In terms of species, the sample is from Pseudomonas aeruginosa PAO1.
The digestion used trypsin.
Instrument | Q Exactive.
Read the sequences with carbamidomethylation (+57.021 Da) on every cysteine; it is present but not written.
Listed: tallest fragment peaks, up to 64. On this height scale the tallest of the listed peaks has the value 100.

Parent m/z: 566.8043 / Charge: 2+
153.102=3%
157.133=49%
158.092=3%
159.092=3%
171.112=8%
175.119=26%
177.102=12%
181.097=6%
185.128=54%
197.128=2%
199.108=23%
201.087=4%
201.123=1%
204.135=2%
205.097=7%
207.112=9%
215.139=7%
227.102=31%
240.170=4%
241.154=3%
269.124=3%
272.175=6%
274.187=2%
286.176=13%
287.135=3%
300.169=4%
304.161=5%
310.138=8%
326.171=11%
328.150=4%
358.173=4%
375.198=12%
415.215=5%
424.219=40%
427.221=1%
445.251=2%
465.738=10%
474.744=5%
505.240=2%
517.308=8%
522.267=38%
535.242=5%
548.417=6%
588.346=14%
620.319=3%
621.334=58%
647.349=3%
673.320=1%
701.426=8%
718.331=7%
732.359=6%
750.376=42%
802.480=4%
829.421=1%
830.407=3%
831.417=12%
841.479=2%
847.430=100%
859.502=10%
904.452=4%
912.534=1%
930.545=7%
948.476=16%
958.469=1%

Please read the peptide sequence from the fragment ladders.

With a charge of 2+, the precursor at m/z 566.8043 amounts to 1131.594 Da as a neutral molecule.

y series (read from the C-terminus; start 19.018, water plus a proton):
y1 175.119: +156.101 = R
y2 304.161: +129.042 = E
y3 375.198: +71.037 = A
y4 522.267: +147.069 = F
y5 621.334: +99.067 = V
y6 750.376: +129.042 = E
y7 847.430: +97.054 = P
y8 948.476: +101.046 = T
End of the y ladder to MH+: 184.13 = possibly A + L/I

b series, read from the N-terminus, beginning at a proton (1.007):
b2 185.128: +184.121 = possibly A + L/I
b3 286.176: +101.048 = T

So far the sequence reads {184.121}TPEVFAER, with masses in place of the unread parts.

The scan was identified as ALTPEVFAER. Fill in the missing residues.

184.121 = AL (calculated 184.121)
Calculated mass 1131.592 Da; observed 1131.594 Da.

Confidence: 0.99
Peak labels:
175.119 → y1
304.161 → y2
375.198 → y3
522.267 → y4
621.334 → y5
750.376 → y6
847.430 → y7
424.219 → y7^2+
948.476 → y8
474.744 → y8^2+
185.128 → b2
286.176 → b3
158.092 → y1-NH3
287.135 → y2-NH3
358.173 → y3-NH3
505.240 → y4-NH3
829.421 → y7-H2O
830.407 → y7-NH3
415.215 → y7-H2O^2+
465.738 → y8-H2O^2+
157.133 → a2
171.112 → internal-TP-CO
181.097 → internal-TP-H2O
197.128 → internal-LT-H2O
199.108 → internal-TP
201.087 → internal-AE
215.139 → internal-LT
227.102 → internal-PE
310.138 → internal-TPE-H2O
326.171 → internal-PEV
328.150 → internal-TPE
427.221 → internal-TPEV
673.320 → internal-PEVFAE